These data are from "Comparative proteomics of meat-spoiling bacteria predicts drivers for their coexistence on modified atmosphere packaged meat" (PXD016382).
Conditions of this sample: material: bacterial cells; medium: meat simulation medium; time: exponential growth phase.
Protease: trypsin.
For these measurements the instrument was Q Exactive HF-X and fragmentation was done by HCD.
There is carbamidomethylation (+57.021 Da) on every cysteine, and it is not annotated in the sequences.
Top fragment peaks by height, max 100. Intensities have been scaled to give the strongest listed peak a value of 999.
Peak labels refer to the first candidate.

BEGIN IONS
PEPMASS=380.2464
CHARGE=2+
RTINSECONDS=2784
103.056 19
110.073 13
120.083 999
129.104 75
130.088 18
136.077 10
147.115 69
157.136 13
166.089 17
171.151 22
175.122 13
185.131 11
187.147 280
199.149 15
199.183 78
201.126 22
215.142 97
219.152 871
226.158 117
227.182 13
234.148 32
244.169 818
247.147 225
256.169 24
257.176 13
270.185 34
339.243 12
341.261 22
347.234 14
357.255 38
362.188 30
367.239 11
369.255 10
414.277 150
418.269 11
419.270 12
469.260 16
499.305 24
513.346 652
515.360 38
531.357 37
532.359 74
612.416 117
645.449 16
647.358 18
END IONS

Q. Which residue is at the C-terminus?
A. Lysine, symbol K.

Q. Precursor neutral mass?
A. Result 758.478 Da; calc: (m/z − 1.00728) × 2.

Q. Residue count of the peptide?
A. 7 residues.

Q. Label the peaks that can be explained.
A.
147.115: y1+ +K
244.169: y2+ +P
357.255: y3+ +L
414.277: y4+ +G
513.346: y5+ +V
257.176: y5++
612.416: y6+ +V
247.147: b2+ +FV
129.104: y1-H2O+
130.088: y1-NH3+
226.158: y2-H2O+
339.243: y3-H2O+
219.152: a2+
256.169: internal VVG
270.185: internal VGL
367.239: internal VGLP
369.255: internal VVGL
120.083: immonium F

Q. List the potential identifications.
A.
#1 FVVGLPK - 0.99

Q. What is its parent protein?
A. Putative pre-16S rRNA nuclease (ruvX, A0AAW8R7P3, Carnobacterium divergens), residues 57 to 63 (not unique: other genes encoding it, 2).

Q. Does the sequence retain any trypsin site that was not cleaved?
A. No site was missed.